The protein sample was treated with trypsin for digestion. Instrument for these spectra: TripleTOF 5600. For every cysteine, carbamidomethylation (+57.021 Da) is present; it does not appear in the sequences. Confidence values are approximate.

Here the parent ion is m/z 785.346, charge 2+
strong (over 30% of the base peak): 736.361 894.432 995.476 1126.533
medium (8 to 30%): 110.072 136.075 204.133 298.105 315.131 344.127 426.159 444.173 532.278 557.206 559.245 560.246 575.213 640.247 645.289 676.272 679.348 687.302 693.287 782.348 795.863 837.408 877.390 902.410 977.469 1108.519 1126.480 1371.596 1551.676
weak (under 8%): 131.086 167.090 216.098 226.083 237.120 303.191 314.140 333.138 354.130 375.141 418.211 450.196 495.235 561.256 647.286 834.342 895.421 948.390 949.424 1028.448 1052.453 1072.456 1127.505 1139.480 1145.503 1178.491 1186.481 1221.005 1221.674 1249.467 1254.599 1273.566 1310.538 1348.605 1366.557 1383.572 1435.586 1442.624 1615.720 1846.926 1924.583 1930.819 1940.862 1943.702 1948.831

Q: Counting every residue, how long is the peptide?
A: The peptide has 15 residues.

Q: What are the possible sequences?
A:
1. EADQMTGTGFNDVGK, 0.99

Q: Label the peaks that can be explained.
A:
ion	m/z
y2	204.133
y5	532.278
y6	679.348
y7	736.361
y8	837.408
y9	894.432
y10	995.476
y11	1126.533
y12	1254.599
b4	444.173
b5	575.213
b6	676.272
b8	834.342
b13	1366.557
y9-NH3	877.390
y10-H2O	977.469
y11-H2O	1108.519
b3-H2O	298.105
b4-H2O	426.159
b5-H2O	557.206
b12-H2O	1249.467
internal GTG	216.098
internal ADQ	315.131

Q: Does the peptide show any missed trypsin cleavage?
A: No site was missed.

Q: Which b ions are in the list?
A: b4, b5, b6, b8 and b13.

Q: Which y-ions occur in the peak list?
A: y2, y5, y6, y7, y8, y9, y10, y11 and y12.